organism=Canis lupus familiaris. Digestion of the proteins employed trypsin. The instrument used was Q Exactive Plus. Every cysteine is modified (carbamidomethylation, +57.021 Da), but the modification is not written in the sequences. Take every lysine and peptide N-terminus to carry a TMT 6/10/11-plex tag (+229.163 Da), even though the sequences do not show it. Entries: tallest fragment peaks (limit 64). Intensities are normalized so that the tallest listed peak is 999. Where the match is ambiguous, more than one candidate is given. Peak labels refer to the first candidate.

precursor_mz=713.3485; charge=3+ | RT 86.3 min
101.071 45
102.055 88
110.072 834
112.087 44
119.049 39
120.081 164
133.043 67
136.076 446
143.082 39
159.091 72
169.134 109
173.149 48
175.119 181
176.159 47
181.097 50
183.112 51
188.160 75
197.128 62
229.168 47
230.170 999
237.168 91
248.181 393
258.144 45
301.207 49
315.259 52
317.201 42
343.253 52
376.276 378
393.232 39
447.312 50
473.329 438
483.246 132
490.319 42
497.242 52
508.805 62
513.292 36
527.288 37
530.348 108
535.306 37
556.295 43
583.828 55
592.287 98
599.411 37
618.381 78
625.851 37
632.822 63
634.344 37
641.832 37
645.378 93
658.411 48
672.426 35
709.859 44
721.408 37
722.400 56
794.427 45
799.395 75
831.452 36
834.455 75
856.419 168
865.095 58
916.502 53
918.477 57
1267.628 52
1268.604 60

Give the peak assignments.
376.28: y1, 447.31: y2, 393.23: b1, 556.30: b2, 799.40: b4, 856.42: b5, 497.24: b6^2, 530.35: y3-CH4SO, 645.38: y4-CH4SO, 831.45: y5-CH4SO, 110.07: imm H, 136.08: imm Y, 159.09: imm W, 230.17: cleaved tag

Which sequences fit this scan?
YYWGGHYSWDM[Oxidation]AK
Certainty: 95%

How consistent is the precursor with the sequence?
The mass error is +4.8 ppm, as the calculated m/z is 713.3451.

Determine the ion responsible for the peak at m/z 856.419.
What appears at m/z 856.419 is b5, namely the first 5 residues (YYWGG), charge 1+.

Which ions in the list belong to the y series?
y1 and y2.

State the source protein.
Fibrinogen beta chain (FGB, A0A8C0SGZ1), residues 450 to 462.